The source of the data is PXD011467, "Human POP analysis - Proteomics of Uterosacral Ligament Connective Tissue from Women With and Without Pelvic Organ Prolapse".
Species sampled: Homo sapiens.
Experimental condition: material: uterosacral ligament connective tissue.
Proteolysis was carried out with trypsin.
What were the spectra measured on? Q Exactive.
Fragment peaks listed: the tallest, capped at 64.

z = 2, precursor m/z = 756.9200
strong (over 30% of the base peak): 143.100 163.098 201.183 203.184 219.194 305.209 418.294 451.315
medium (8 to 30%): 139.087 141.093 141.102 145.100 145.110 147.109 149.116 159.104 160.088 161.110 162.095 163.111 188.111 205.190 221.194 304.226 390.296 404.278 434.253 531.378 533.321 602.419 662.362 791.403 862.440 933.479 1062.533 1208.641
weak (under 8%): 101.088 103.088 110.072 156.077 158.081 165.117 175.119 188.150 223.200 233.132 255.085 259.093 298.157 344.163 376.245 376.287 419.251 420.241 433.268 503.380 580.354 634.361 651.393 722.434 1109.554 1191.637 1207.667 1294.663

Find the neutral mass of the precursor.
First m/z − 1.00728, then × 2: 1511.825 Da.

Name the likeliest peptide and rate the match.
- (itraq8)-VEEEAAQ(deam)K(itraq8), very strong

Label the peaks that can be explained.
305.209,whole tag
376.287,a1
404.278,b1
451.315,y1
533.321,b2
580.354,y2
634.361,a3
651.393,y3
662.362,b3
722.434,y4
791.403,b4
862.440,b5
933.479,b6
1109.554,y7

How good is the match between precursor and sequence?
The theoretical value, m/z 756.9219, yields a relative error of -2.5 ppm.

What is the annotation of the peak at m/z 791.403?
Peak at m/z 791.403, assigned b4: the first 4 residues (VEEE), charge 1+.

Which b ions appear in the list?
b1, b2, b3, b4, b5 and b6.